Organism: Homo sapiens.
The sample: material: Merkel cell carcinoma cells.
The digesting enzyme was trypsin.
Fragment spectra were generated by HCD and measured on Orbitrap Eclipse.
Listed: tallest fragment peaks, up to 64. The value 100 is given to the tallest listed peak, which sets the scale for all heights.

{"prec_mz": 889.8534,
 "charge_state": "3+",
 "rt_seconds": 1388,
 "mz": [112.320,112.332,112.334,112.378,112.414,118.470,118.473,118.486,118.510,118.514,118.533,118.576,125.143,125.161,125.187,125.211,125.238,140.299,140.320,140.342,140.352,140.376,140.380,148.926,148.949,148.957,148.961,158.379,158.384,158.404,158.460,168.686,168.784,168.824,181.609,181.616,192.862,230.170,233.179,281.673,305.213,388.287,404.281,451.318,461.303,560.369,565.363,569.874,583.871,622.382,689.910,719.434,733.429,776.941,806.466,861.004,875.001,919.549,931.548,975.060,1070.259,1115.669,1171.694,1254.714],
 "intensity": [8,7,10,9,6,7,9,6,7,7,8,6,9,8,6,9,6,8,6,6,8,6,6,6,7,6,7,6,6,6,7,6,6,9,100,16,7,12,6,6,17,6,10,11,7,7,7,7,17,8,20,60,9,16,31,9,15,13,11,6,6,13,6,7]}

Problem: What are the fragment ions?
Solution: y1 +K(tmtpro) at 451.318, y2 +N at 565.363, y3 +G at 622.382, y4 +P at 719.434, y5 +S at 806.466, y6 +L at 919.549, y8 +PV at 1115.669, b1 +(tmtpro)-V at 404.281, b2 +G at 461.303, b3 +V at 560.369, b6++ +SSK(tmtpro) at 583.871, b8++ +PD at 689.910, b9++ +S at 733.429, b10++ +S at 776.941, b12++ +PV at 875.001, b13++ +L at 931.548, b14++ +S at 975.060, tag ion at 305.213

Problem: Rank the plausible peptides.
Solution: (tmtpro)-VGVSSK(tmtpro)PDSSPVLSPGNK(tmtpro)
Estimated confidence: high

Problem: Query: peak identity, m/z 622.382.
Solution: At m/z 622.382 the ion is y3, which denotes the last 3 residues (GNK), charge 1+.

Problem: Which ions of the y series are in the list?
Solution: y1, y2, y3, y4, y5, y6 and y8.

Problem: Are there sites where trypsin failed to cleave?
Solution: It has none.

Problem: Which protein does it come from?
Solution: Misshapen-like kinase 1 (MINK1, Q8N4C8), residues 769 to 786.